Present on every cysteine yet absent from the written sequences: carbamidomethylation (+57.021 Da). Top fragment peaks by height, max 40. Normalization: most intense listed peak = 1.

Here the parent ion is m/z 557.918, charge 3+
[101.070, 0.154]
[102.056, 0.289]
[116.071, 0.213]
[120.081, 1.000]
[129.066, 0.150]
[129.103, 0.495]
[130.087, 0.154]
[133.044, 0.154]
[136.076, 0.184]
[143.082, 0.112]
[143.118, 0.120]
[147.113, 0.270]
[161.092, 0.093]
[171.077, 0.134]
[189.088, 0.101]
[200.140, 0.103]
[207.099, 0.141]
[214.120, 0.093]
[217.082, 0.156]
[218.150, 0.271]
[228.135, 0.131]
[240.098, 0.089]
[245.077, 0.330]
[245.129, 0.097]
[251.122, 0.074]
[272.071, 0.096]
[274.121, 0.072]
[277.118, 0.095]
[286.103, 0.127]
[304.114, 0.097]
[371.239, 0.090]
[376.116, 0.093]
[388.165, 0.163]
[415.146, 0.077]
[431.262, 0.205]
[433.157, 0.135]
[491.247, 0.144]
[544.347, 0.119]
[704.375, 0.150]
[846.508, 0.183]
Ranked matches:
1. STDEMFEQCINVAK, 0.99
Modifications: only the fixed ones
Elemental formula: C69H110N18O26S2
Calculated monoisotopic mass: 1670.7280 Da
Residues whose order the peaks leave open: S1-T2, M5-Q8, N11-V12
Assignments:
[101.070, 0.154] "imm Q"
[102.056, 0.289] "imm E"
[116.071, 0.213] "none"
[120.081, 1.000] "imm F"
[129.066, 0.150] "none"
[129.103, 0.495] "y1-H2O"
[130.087, 0.154] "y1-NH3"
[133.044, 0.154] "imm C(cam)"
[136.076, 0.184] "none"
[143.082, 0.112] "none"
[143.118, 0.120] "none"
[147.113, 0.270] "y1"
[161.092, 0.093] "a2"
[171.077, 0.134] "b2-H2O"
[189.088, 0.101] "b2"
[200.140, 0.103] "y2-H2O"
[207.099, 0.141] "none"
[214.120, 0.093] "int. NV"
[217.082, 0.156] "int. TD"
[218.150, 0.271] "y2"
[228.135, 0.131] "int. IN"
[240.098, 0.089] "none"
[245.077, 0.330] "int. DE"
[245.129, 0.097] "none"
[251.122, 0.074] "none"
[272.071, 0.096] "none"
[274.121, 0.072] "int. CI"
[277.118, 0.095] "int. FE"
[286.103, 0.127] "b3-H2O"
[304.114, 0.097] "b3"
[371.239, 0.090] "none"
[376.116, 0.093] "int. DEM"
[388.165, 0.163] "int. CIN"
[415.146, 0.077] "b4-H2O"
[431.262, 0.205] "y4"
[433.157, 0.135] "b4"
[491.247, 0.144] "none"
[544.347, 0.119] "y5"
[704.375, 0.150] "y6"
[846.508, 0.183] "none"

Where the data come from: Recorded for this sample: material: cell pellet. Protease: trypsin. The instrument used was Q Exactive.